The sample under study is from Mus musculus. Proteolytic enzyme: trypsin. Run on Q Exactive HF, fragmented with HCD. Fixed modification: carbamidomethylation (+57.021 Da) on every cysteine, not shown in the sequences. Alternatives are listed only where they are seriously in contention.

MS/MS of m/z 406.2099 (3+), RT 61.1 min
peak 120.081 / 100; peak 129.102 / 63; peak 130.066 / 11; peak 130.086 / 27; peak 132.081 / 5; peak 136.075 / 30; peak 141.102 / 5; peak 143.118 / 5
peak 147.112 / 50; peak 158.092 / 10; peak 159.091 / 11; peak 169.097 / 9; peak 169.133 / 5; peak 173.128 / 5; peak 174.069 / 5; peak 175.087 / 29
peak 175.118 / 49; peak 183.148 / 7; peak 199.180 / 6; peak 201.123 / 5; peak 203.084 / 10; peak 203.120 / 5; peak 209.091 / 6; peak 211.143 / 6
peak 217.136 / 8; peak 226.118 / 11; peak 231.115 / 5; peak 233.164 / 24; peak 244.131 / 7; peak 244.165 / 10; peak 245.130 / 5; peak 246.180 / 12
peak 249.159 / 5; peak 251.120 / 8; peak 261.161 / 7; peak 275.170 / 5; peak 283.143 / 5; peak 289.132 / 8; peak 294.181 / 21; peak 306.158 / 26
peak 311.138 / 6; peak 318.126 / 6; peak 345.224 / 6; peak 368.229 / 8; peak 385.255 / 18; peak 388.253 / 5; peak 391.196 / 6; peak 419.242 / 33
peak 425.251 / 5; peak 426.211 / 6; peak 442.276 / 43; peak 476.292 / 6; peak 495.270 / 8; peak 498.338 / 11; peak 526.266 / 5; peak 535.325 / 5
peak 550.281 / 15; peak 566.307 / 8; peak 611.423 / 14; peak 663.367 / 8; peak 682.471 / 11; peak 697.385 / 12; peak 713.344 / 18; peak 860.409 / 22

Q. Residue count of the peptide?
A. The peptide is 9 residues long.

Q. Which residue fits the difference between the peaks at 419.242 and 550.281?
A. The difference is 131.039, which corresponds to methionine (M), residue mass 131.040.

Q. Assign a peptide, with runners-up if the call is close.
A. {"LDKFYMLMR": 0.99}

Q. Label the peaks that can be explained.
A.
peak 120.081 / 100 immonium F; peak 129.102 / 63 unassigned; peak 130.066 / 11 unassigned; peak 130.086 / 27 unassigned; peak 132.081 / 5 unassigned; peak 136.075 / 30 immonium Y; peak 141.102 / 5 unassigned; peak 143.118 / 5 unassigned
peak 147.112 / 50 unassigned; peak 158.092 / 10 y1-NH3; peak 159.091 / 11 unassigned; peak 169.097 / 9 unassigned; peak 169.133 / 5 unassigned; peak 173.128 / 5 unassigned; peak 174.069 / 5 unassigned; peak 175.087 / 29 unassigned
peak 175.118 / 49 y1; peak 183.148 / 7 unassigned; peak 199.180 / 6 unassigned; peak 201.123 / 5 a2; peak 203.084 / 10 unassigned; peak 203.120 / 5 unassigned; peak 209.091 / 6 unassigned; peak 211.143 / 6 unassigned
peak 217.136 / 8 unassigned; peak 226.118 / 11 unassigned; peak 231.115 / 5 unassigned; peak 233.164 / 24 unassigned; peak 244.131 / 7 b4-NH3²⁺; peak 244.165 / 10 unassigned; peak 245.130 / 5 unassigned; peak 246.180 / 12 unassigned
peak 249.159 / 5 unassigned; peak 251.120 / 8 unassigned; peak 261.161 / 7 unassigned; peak 275.170 / 5 unassigned; peak 283.143 / 5 unassigned; peak 289.132 / 8 y2-NH3; peak 294.181 / 21 unassigned; peak 306.158 / 26 y2
peak 311.138 / 6 unassigned; peak 318.126 / 6 unassigned; peak 345.224 / 6 unassigned; peak 368.229 / 8 unassigned; peak 385.255 / 18 unassigned; peak 388.253 / 5 unassigned; peak 391.196 / 6 internal DKF; peak 419.242 / 33 y3
peak 425.251 / 5 unassigned; peak 426.211 / 6 unassigned; peak 442.276 / 43 unassigned; peak 476.292 / 6 unassigned; peak 495.270 / 8 unassigned; peak 498.338 / 11 unassigned; peak 526.266 / 5 unassigned; peak 535.325 / 5 unassigned
peak 550.281 / 15 y4; peak 566.307 / 8 unassigned; peak 611.423 / 14 unassigned; peak 663.367 / 8 unassigned; peak 682.471 / 11 unassigned; peak 697.385 / 12 unassigned; peak 713.344 / 18 y5; peak 860.409 / 22 y6

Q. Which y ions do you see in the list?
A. y1, y2, y3, y4, y5 and y6.

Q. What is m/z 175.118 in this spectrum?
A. Peak at m/z 175.118, assigned y1: the last residue (R), charge 1+.

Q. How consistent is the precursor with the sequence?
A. The calculated m/z equals 406.2121; accordingly, the error equals -5.4 ppm.